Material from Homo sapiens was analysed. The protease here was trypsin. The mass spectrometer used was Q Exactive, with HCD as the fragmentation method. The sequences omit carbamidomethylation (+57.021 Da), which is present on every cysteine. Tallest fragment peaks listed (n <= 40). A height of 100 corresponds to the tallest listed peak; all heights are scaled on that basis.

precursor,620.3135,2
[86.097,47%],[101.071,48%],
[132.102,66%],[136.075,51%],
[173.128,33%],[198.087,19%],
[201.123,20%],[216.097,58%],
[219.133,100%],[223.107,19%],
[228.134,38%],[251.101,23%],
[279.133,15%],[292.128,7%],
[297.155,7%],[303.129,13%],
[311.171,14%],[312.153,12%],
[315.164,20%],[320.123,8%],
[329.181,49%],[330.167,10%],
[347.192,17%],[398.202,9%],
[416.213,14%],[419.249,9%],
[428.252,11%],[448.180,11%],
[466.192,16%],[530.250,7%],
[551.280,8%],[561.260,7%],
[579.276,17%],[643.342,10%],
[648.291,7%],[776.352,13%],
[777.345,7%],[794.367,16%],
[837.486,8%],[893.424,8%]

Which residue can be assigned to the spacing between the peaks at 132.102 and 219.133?
The step is 87.031; serine (S) has residue mass 87.032 and matches it.

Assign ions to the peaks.
86.097 (imm(L/I)); 101.071 (imm(Q)); 132.102 (y1); 136.075 (imm(Y)); 198.087 (int. SQ-H2O); 201.123 (y2-H2O); 216.097 (int. SQ); 219.133 (y2); 223.107 (a2); 228.134 (int. QV); 251.101 (b2); 297.155 (int. SQV-H2O); 303.129 (int. SSQ); 315.164 (int. SQV); 320.123 (b3-H2O); 329.181 (y3-H2O); 330.167 (y3-NH3); 347.192 (y3); 416.213 (int. SSQL); 428.252 (y4-H2O); 448.180 (b4-H2O); 466.192 (b4); 551.280 (a5); 561.260 (b5-H2O); 579.276 (b5); 643.342 (y6-H2O); 648.291 (b6-H2O); 776.352 (b7-H2O); 777.345 (b7-NH3); 794.367 (b7)

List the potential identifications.
YSSQLSQVQSL (confidence 99%)

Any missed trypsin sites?
It has none.

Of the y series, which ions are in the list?
y1, y2 and y3.

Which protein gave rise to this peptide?
Keratin, type I cuticular Ha1 (KRT31, Q15323), residues 307 to 317 (shared; other genes: 2).

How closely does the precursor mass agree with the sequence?
The calculated m/z is 620.3144, so the error is -1.5 ppm.